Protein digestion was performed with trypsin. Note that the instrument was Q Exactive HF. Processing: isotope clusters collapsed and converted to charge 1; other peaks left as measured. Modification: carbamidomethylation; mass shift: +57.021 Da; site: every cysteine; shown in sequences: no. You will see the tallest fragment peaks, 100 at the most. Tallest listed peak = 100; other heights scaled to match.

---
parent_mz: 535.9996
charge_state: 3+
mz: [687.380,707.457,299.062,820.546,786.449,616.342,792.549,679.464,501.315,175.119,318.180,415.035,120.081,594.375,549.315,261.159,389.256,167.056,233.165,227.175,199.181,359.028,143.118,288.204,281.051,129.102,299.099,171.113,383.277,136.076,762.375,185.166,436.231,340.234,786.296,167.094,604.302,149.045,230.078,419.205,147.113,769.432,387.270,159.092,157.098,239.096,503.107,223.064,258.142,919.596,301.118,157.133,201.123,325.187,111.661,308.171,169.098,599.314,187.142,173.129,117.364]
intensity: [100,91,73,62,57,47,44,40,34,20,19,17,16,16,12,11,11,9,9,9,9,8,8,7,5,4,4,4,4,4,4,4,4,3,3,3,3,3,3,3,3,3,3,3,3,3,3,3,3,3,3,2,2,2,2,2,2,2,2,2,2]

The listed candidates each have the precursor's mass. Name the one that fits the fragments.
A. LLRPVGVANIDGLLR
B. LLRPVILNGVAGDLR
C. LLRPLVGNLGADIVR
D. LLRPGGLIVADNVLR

Answer: D

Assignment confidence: 99%
Interpreted peaks: {"143.118": "internal GL-CO", "171.113": "internal GL", "175.119": "y1", "199.181": "a2", "227.175": "b2", "230.078": "internal DN", "288.204": "y2", "325.187": "internal PGGL", "383.277": "b3", "387.270": "y3", "501.315": "y4", "594.375": "b6", "599.314": "y5-NH3", "616.342": "y5", "679.464": "a7", "687.380": "y6", "707.457": "b7", "769.432": "y7-NH3", "786.449": "y7", "792.549": "a8", "820.546": "b8", "919.596": "b9"}